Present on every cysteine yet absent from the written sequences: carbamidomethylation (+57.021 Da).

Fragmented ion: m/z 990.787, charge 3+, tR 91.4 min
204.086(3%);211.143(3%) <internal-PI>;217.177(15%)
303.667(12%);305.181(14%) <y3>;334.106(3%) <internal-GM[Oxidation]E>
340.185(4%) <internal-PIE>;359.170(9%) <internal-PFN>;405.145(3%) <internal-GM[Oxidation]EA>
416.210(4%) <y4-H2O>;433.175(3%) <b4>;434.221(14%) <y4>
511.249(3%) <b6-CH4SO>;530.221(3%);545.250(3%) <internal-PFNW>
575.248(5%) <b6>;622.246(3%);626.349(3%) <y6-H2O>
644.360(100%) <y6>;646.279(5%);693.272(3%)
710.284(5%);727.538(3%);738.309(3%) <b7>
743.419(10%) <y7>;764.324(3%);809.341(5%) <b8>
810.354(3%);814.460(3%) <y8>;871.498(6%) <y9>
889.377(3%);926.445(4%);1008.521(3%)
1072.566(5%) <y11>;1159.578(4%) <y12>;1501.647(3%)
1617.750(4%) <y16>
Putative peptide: VGM[Oxidation]EAAYAPFNWTQDNSSNGAVPIEGTK, probability 90%
PTMs: oxidation on M3; Elemental formula: C129H192N34O45S; Theoretical neutral mass: 2969.3502 Da; Share of listed intensity explained: 75%; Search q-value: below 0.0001; Species: Streptococcus mutans; Order not fixed by the main ion series: V1-E4, P9-W12, T13-N16, S18-N19, P23-I24, G26-K28

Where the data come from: The sample was prepared from Streptococcus mutans serotype C. The sample: material: cytoplasmic membrane; medium: Terleckyj defined medium; genotype: wild type. Digestion was done with trypsin. The instrument in this experiment was Q Exactive HF.